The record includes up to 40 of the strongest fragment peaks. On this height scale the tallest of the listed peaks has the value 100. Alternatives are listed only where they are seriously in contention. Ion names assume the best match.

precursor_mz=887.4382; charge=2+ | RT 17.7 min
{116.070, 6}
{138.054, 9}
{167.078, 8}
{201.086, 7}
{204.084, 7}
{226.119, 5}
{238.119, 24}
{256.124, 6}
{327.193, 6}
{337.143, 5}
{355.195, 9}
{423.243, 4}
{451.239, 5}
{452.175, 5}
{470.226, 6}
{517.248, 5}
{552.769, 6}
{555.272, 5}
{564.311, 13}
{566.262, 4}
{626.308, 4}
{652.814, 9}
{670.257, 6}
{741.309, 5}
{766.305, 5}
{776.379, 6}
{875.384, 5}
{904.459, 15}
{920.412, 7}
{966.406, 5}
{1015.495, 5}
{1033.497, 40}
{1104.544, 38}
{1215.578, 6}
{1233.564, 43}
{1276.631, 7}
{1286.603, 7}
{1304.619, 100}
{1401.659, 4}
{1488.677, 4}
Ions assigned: [(116.070, "y1"), (564.311, "b5"), (776.379, "b7"), (904.459, "b9"), (1033.497, "b10"), (1104.544, "b11"), (1233.564, "b12"), (1304.619, "b13"), (1401.659, "b14"), (1488.677, "b15"), (355.195, "y4-H2O"), (1015.495, "b10-H2O"), (1215.578, "b12-H2O"), (1286.603, "b13-H2O"), (201.086, "internal AE"), (226.119, "internal PQ"), (238.119, "internal APS-H2O"), (256.124, "internal APS"), (566.262, "internal PQPDGA")]
Proposed peptide: IPQPQPDGAEAEAPSAVP
Estimated probability: 0.98
Modified residues: none
Precursor error: +2.1 ppm
Explained intensity: 73%
Bond coverage: 10 of 17
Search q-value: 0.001
Source protein: Alpha-2-HS-glycoprotein (AHSG, P12763)
Residues: 257-274
Organism: Bos taurus

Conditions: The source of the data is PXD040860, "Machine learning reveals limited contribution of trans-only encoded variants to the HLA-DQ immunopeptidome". Derived from Homo sapiens. Recorded for this sample: run type: fraction series; strain: IHW09023; material: HLA-homozygous B lymphoblastoid cells; medium: RPMI with 15% fetal bovine serum and sodium pyruvate; extract: HLA-DQ-bound peptides (SPVL3 antibody affinity eluate); fraction: RP-HPLC fraction 19. The spectra come from peptides that were not subjected to protease digestion. Source instrument: TripleTOF 5600.